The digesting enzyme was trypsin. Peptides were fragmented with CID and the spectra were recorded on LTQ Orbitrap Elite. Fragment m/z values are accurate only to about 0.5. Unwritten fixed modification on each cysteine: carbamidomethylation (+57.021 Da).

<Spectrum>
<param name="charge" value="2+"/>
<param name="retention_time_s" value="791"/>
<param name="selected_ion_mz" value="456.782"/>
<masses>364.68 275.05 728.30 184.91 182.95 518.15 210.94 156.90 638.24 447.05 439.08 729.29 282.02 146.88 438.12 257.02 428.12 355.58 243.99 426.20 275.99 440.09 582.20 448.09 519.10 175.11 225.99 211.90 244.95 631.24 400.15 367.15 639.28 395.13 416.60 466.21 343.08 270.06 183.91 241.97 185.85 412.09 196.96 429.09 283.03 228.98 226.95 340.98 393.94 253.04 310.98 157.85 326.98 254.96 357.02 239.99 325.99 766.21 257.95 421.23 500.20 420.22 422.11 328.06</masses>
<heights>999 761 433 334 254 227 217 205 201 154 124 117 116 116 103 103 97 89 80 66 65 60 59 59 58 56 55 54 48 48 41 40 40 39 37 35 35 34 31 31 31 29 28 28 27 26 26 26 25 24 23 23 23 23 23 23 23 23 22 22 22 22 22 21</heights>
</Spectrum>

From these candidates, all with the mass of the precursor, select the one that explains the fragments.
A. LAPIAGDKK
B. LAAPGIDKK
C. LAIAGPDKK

(A)

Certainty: 99%
Assigned peaks: 364.68 -> y7^2+, 275.05 -> y2, 728.30 -> y7, 184.91 -> b2, 518.15 -> y5, 156.90 -> a2, 638.24 -> b7, 447.05 -> y4, 729.29 -> y7 iso1, 282.02 -> b3, 146.88 -> y1, 438.12 -> a5, 257.02 -> y2-H2O, 355.58 -> y7-H2O^2+, 519.10 -> y5 iso1, 631.24 -> y6, 367.15 -> a4, 639.28 -> b7 iso1, 395.13 -> b4, 466.21 -> b5, 766.21 -> b8, 500.20 -> y5-H2O